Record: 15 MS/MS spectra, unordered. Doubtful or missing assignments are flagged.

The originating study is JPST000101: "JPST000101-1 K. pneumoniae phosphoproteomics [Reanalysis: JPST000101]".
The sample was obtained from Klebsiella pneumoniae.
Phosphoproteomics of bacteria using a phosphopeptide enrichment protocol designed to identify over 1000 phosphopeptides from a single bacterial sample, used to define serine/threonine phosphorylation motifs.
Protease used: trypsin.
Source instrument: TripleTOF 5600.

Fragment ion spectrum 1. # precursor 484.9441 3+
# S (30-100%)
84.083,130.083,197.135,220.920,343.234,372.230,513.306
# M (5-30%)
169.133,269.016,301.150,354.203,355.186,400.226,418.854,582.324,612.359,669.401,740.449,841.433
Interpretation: KGDVIVGANQQPVK
Chance of being right: 90%
Cleavages seen: 6 of 13
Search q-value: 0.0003
Neutral mass: 1451.810 Da
Labelled peaks: b3 (301.150), y3 (343.234), b4 (400.226), b5 (513.306), y5-NH3 (582.324), b7 (669.401), b8 (740.449)

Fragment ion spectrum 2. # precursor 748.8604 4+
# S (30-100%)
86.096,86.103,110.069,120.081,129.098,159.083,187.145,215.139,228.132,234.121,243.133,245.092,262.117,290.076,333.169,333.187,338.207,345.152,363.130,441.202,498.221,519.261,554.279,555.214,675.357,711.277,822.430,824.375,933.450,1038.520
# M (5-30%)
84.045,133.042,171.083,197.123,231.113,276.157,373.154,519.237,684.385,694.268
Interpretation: ELLNFTLLSDENHQVC[+57.0215]EQFGVWGEK
Chance of being right: 60%
Neutral mass: 2991.412 Da
Labelled peaks: immonium E-H2O (84.045), immonium L/I (86.096), immonium H (110.069), immonium F (120.081), a2 (215.139), b2 (243.133), y2 (276.157), b3-H2O (338.207), WGE internal (373.154), y4 (519.261), y6 (675.357), y7 (822.430), y8-NH3 (933.450)

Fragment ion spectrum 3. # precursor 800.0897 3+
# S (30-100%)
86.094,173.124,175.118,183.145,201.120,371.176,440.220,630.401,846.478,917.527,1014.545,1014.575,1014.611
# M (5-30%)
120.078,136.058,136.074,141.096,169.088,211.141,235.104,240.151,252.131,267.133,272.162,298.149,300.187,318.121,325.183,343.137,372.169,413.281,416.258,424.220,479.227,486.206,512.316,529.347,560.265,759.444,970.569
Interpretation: SLVLC[+57.0215]PLNDGSEVPASETLGALR
Chance of being right: 90%
Cleavages seen: 10 of 22
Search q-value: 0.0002
Neutral mass: 2397.247 Da
Labelled peaks: immonium L/I (86.094), y1 (175.118), b2 (201.120), TLG internal (272.162), b3 (300.187), LC[+57.0215]P internal (371.176), b4 (413.281), y4 (416.258), y5-NH3 (512.316), y5 (529.347), y6 (630.401), y7 (759.444), y8 (846.478), y10 (1014.545)

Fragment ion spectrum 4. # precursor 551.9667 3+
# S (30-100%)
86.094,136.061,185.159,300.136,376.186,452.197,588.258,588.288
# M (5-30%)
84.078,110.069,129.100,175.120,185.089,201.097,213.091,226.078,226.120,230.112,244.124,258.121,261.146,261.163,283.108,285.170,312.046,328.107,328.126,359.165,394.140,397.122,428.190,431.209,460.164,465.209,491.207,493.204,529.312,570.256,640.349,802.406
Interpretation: LVGQNQVITIPDDNK
Chance of being right: 90%
Cleavages seen: 5 of 14
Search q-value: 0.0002
Neutral mass: 1652.878 Da
Labelled peaks: immonium L/I (86.094), y3-NH3 (359.165), y3 (376.186), GQNQ internal (428.190), y4 (491.207), y5-H2O (570.256), y5 (588.258), b6 (640.349), y7 (802.406)

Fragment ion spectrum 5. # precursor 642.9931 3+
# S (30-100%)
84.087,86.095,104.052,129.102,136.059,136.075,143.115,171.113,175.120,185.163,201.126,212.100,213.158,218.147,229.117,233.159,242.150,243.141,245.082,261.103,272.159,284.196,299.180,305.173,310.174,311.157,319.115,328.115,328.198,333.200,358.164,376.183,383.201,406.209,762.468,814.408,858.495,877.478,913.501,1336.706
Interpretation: GLAVESEGATVVFLDEYK
Chance of being right: 60%
Neutral mass: 1925.957 Da
Labelled peaks: immonium L/I (86.095), y1-H2O (129.102), immonium Y (136.075), a2 (143.115), b2 (171.113), b3 (242.150), ATV internal (272.159), LAV internal (284.196), y2 (310.174), LDE internal (358.164), b9 (814.408)

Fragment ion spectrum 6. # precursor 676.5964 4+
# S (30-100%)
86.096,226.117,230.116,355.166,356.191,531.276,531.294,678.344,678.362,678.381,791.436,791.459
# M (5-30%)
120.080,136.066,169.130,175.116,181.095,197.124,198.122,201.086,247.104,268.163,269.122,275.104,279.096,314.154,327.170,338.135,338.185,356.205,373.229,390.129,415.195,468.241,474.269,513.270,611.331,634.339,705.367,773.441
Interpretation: TQNAPVATPQELAEYDAIIFGTPTR
Chance of being right: 90%
Cleavages seen: 7 of 24
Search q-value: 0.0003
Neutral mass: 2702.356 Da
Labelled peaks: immonium L/I (86.096), immonium F (120.080), y1 (175.116), AE internal (201.086), PQ internal (226.117), b2 (230.116), YD internal (279.096), TPQ internal (327.170), y3-NH3 (356.191), b4 (415.195), y4 (474.269), y5-H2O (513.270), y5 (531.294), y6 (678.362), y7-H2O (773.441), y7 (791.436)

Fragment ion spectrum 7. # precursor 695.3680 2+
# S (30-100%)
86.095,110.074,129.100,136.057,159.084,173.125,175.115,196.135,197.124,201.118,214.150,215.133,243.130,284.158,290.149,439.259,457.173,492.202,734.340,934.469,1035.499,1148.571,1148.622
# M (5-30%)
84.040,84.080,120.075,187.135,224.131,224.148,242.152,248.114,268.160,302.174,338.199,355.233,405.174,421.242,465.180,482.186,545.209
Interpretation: QLLTSIIESDDR
Chance of being right: 99%
Cleavages seen: 6 of 11
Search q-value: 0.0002
Neutral mass: 1388.721 Da
Labelled peaks: immonium L/I (86.095), b2 (242.152), y2 (290.149), LTS internal (302.174), b3 (355.233), y3 (405.174), b4-NH3 (439.259), y4 (492.202), y6 (734.340), y9 (1035.499), y10 (1148.571)

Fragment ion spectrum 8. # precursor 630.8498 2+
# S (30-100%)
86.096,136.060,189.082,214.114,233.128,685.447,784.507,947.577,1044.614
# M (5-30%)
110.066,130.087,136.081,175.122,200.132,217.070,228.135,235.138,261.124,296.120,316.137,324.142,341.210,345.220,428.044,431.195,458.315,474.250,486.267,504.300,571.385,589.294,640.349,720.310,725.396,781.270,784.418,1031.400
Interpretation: ESPYVNLIVAR
Chance of being right: 99%
Cleavages seen: 8 of 10
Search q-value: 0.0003
Neutral mass: 1259.685 Da
Labelled peaks: immonium L/I (86.096), y1 (175.122), b3-H2O (296.120), y3 (345.220), y4 (458.315), y5 (571.385), y6 (685.447), y7 (784.507), y8 (947.577), y9 (1044.614)

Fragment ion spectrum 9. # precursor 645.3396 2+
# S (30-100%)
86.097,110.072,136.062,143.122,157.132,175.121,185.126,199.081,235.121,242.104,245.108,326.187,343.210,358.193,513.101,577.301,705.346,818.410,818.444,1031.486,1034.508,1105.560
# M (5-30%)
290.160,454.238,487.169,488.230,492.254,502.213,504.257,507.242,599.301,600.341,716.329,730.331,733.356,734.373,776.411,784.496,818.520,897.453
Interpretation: ALASEIQTSVDR
Chance of being right: 99%
Cleavages seen: 6 of 11
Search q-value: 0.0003
Neutral mass: 1288.665 Da
Labelled peaks: immonium L/I (86.097), a2 (157.132), y1 (175.121), b2 (185.126), b5-H2O (454.238), y5 (577.301), y6 (705.346), y7 (818.444), y9 (1034.508), y10 (1105.560)

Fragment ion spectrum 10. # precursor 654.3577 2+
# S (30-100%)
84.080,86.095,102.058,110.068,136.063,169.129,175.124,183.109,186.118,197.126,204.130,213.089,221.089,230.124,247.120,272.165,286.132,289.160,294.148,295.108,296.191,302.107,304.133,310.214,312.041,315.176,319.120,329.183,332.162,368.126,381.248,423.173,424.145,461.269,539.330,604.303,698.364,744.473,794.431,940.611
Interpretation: YGM[+15.9949]PVLAVTGVGK
Chance of being right: 90%
Cleavages seen: 4 of 12
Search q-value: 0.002
Neutral mass: 1306.701 Da
Labelled peaks: immonium K-NH3 (84.080), immonium L/I (86.095), b2 (221.089), y6-NH3++ (272.165), b3 (368.126), y5 (461.269), y8 (744.473)

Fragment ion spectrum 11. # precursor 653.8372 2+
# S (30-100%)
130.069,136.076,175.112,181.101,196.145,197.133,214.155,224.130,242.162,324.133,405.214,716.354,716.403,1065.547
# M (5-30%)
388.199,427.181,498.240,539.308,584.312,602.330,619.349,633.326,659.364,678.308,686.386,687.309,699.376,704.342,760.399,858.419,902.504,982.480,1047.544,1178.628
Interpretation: QLYGEPTITER
Chance of being right: 90%
Cleavages seen: 4 of 10
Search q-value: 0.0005
Neutral mass: 1305.660 Da
Labelled peaks: immonium Y (136.076), a2 (214.155), b3 (405.214), y5 (619.349), y6-NH3 (699.376), y6 (716.403), y10 (1178.628)

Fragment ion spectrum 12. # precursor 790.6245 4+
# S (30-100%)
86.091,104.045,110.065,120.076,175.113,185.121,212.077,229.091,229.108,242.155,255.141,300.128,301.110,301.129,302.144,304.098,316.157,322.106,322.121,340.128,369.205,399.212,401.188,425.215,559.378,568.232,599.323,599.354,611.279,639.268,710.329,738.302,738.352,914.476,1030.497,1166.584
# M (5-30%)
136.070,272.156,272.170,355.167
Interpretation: DSHPMAVMC[+57.0215]GITGALAAFYHDSLDVNNPR
Chance of being right: 60%
Neutral mass: 3158.469 Da
Labelled peaks: y2-NH3 (255.141), y2 (272.170), b3-H2O (322.121), b3 (340.128), PMAV internal (399.212), VNNP internal (425.215), b5 (568.232), y5 (599.323), b6 (639.268), y8 (914.476), y10 (1166.584)

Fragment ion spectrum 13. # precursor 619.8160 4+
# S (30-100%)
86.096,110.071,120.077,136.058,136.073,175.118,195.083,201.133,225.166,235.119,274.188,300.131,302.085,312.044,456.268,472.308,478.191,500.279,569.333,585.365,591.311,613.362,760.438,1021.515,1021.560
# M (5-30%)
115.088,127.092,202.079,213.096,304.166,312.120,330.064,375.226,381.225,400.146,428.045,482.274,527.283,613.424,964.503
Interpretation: RIETLFTNDLDHGPYISETVR
Chance of being right: 90%
Cleavages seen: 9 of 20
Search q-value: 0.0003
Neutral mass: 2475.235 Da
Labelled peaks: immonium L/I (86.096), immonium H (110.071), immonium Y (136.073), y1 (175.118), y2 (274.188), y3 (375.226), b3-H2O (381.225), FTND internal (478.191), b4-H2O (482.274), b4 (500.279), a5 (585.365), y5 (591.311), b5 (613.362), b6 (760.438), y8 (964.503), y9 (1021.515)

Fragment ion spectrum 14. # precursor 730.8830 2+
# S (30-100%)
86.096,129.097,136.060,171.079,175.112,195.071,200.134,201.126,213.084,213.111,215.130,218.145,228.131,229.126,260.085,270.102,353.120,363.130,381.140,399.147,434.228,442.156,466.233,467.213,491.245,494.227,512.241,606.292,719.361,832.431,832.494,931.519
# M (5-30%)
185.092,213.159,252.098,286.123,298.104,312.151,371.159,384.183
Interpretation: EGETLVLLDGSEAK
Chance of being right: 90%
Cleavages seen: 5 of 13
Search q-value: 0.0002
Neutral mass: 1459.751 Da
Labelled peaks: immonium L/I (86.096), y2-NH3 (201.126), b3-H2O (298.104), b4-H2O (399.147), y4 (434.228), y5 (491.245), b5-H2O (512.241), y7 (719.361), y8 (832.431), y9 (931.519)

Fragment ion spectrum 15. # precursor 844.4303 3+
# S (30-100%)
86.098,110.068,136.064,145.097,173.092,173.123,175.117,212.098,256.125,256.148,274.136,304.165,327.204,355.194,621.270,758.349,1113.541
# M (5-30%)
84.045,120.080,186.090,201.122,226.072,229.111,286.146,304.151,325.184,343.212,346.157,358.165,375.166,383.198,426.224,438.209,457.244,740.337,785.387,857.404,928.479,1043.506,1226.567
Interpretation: TATVIATGIGGFSEIANAVHTTDER
Chance of being right: 90%
Cleavages seen: 7 of 24
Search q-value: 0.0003
Neutral mass: 2530.269 Da
Labelled peaks: immonium E-H2O (84.045), immonium L/I (86.098), immonium H (110.068), immonium F (120.080), a2 (145.097), b2 (173.092), y1 (175.117), TV internal (201.122), b3-H2O (256.125), b3 (274.136), y2-H2O (286.146), y2 (304.165), b4-H2O (355.194), y6-H2O (740.337), y6 (758.349), y7 (857.404), y10 (1113.541)